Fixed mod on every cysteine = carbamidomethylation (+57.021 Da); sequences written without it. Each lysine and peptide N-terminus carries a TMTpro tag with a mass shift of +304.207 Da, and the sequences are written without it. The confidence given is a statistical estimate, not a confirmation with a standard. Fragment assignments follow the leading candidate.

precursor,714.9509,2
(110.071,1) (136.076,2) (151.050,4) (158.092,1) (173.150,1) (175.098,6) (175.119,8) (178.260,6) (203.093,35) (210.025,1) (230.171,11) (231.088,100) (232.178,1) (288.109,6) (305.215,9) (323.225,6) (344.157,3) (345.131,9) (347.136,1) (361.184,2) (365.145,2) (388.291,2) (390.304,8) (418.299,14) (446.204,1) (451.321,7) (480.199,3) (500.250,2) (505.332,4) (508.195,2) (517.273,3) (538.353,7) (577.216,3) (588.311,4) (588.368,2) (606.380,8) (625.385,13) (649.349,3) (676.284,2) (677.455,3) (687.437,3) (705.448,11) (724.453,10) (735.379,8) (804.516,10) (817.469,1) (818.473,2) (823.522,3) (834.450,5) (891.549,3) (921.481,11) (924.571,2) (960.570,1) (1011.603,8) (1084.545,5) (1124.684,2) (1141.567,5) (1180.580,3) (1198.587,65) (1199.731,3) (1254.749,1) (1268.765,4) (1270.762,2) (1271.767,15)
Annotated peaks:
  305.22 intact tag
  390.30 a1
  418.30 b1
  451.32 y1
  505.33 b2
  538.35 y2
  588.37 b3-H2O
  606.38 b3
  625.39 y3
  677.46 a4
  687.44 b4-H2O
  705.45 b4
  724.45 y4
  804.52 b5
  823.52 y5
  891.55 b6
  924.57 y6
  960.57 b7-H2O
  1011.60 y7
Peptide matches:
* ISTVVSSK (confidence 99%)
PTMs: only the fixed ones
Formula: C51[13C]14H115N11[15N]4O19
Calculated mass: 1427.8845 Da
Explained intensity: 26%
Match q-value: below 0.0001
Taxon: Mus musculus
Measured neutral mass: 1427.887 Da
Residues whose order the peaks leave open: none

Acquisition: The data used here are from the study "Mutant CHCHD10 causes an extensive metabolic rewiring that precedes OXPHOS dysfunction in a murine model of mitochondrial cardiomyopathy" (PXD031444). The sample was prepared from Mus musculus. Experimental condition: material: heart. The protease here was trypsin. MS instrument: Orbitrap Fusion Lumos | fragmentation: HCD.